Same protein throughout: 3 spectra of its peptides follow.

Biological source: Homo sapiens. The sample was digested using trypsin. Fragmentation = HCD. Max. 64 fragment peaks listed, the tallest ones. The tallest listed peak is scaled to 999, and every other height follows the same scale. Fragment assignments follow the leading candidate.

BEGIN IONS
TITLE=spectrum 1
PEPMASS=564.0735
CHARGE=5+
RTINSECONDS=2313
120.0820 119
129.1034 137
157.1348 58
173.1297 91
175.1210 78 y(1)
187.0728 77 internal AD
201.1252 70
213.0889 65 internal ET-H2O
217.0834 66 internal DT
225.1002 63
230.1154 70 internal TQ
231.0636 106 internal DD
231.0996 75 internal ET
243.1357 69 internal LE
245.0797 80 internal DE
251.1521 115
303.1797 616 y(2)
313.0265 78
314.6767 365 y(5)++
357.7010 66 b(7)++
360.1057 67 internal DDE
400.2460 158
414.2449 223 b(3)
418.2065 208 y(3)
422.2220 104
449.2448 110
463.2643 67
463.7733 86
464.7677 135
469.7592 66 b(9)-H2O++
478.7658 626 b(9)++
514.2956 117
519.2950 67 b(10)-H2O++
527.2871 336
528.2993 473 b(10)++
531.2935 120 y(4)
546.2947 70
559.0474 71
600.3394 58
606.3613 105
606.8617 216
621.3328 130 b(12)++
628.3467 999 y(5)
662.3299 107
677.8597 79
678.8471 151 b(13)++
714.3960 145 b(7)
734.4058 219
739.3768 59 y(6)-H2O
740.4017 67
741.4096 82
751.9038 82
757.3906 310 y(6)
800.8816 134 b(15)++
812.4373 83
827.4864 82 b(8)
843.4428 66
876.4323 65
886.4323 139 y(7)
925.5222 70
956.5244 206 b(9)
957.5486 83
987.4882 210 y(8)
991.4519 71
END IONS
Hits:
  RKETAGALEVADDEDTQTEEPLDQR (prob. 99%)

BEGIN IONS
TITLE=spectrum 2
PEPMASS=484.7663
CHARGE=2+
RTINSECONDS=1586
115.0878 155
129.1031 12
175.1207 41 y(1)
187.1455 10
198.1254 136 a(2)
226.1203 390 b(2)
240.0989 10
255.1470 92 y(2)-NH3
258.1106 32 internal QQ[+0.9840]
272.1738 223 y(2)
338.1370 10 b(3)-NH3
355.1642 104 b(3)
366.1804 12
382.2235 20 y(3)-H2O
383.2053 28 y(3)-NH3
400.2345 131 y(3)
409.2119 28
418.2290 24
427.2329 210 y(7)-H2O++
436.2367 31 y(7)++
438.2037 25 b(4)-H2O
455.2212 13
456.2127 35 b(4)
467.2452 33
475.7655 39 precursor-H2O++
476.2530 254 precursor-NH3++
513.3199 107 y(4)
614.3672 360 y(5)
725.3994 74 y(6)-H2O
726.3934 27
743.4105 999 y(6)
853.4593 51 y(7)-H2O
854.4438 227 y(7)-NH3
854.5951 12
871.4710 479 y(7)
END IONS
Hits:
  PQQ[+0.9840]TIQPR (prob. 99%)

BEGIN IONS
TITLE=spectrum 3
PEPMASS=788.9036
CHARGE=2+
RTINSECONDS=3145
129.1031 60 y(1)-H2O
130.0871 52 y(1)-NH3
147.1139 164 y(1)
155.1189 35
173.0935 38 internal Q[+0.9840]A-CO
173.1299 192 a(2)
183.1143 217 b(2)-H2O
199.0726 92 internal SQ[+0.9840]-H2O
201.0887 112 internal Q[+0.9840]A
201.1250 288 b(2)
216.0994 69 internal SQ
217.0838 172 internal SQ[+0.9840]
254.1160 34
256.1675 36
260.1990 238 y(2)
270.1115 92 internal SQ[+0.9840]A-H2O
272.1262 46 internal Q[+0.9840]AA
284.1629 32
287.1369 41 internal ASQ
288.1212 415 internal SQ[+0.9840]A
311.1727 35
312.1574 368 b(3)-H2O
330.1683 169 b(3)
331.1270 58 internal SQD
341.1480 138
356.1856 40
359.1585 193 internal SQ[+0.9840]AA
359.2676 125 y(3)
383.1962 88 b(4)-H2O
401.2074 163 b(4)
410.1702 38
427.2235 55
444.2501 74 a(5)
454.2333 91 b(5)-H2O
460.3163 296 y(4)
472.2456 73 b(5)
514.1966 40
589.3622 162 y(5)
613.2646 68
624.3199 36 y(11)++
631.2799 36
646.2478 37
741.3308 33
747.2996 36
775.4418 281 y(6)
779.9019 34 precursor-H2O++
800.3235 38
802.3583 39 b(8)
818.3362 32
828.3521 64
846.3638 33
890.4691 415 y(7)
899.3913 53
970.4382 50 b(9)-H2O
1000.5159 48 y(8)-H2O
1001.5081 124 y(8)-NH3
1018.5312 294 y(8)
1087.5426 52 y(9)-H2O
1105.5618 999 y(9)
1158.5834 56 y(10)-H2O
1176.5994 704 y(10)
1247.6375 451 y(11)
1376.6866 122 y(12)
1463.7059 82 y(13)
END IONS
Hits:
  LSQ[+0.9840]AASQDWETVLK (prob. 99%)

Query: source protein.
Doublecortin domain-containing protein 2B (DCDC2B, A2VCK2).

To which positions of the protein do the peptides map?
LSQAASQDWETVLK (148-161), PQQTIQPR (266-273), RKETAGALEVADDEDTQTEEPLDQR (295-319).

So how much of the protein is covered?
The peptides cover 47 of the 349 residues, i.e. 13%.